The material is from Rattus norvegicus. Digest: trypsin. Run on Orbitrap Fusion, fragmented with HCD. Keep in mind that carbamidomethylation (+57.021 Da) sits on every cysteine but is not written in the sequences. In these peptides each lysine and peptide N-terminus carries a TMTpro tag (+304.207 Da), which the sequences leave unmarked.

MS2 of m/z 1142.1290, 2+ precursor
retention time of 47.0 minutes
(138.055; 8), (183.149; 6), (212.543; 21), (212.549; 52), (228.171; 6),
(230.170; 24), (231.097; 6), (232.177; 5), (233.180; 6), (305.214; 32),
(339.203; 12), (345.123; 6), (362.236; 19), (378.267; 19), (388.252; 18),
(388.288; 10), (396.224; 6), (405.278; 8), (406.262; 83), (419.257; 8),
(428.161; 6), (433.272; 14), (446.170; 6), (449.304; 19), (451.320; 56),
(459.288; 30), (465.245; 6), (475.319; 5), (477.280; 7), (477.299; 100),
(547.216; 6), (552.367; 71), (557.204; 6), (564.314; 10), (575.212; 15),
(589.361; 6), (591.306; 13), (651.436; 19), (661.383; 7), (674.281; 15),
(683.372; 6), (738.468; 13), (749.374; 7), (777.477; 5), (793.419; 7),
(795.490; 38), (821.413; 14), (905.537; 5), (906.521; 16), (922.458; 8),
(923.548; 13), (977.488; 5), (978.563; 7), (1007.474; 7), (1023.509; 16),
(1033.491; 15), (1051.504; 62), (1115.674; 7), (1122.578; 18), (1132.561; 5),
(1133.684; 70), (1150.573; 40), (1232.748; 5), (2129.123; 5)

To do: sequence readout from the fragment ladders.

Taking the precursor at m/z 1142.1290 with its charge of 2+, we get a neutral mass of 2282.243 Da.

y series, read from the C-terminus, beginning at water plus a proton (19.018):
y1 451.320: +432.302 = K(+304.21)
y2 552.367: +101.047 = T
y3 651.436: +99.069 = V
y4 738.468: +87.032 = S
y5 795.490: +57.022 = G
y6 923.548: +128.058 = Q
y8 1133.684: +210.136 = a mass that would fit L/I + P
y9 1232.748: +99.064 = V
MH+ minus the last y ion: 1050.50 = a gap, left open

For the b series, read from the N-terminus and start from a proton (1.007):
b1 406.262: +405.255 = T with the terminal +304.21
b2 477.299: +71.037 = A
b4 661.383: +184.084 = a mass that would fit P + S
b5 821.413: +160.030 = C(+57.02)
b6 922.458: +101.045 = T
b7 1051.504: +129.046 = E
b8 1150.573: +99.069 = V

Combined: TA[184.084]CTEV[210.136]QGSVTK. These steps give only the mass of each gap.

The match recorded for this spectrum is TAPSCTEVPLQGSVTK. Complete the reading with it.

184.084 Da is PS, whose residues add up to 184.085.
210.136 Da is PL, whose residues add up to 210.137.
Total: 2282.244 Da calculated, 2282.243 Da from the precursor.

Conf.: confident, 99%
What each peak is:
ion	m/z
y1	451.320
y2	552.367
y3	651.436
y4	738.468
y5	795.490
y6	923.548
y8	1133.684
y9	1232.748
b1	406.262
b2	477.299
b4	661.383
b5	821.413
b6	922.458
b7	1051.504
b8	1150.573
y5-H2O	777.477
y6-H2O	905.537
y6-NH3	906.521
y8-H2O	1115.674
b2-H2O	459.288
b7-H2O	1033.491
b8-H2O	1132.561
a1	378.267
a2	449.304
a5	793.419
a7	1023.509
a8	1122.578
int TE	231.097
int PLQ	339.203
int PSC	345.123
int PLQG	396.224
int PSCT	446.170
int PSCTE	575.212
int PSCTEV	674.281
whole tag	305.214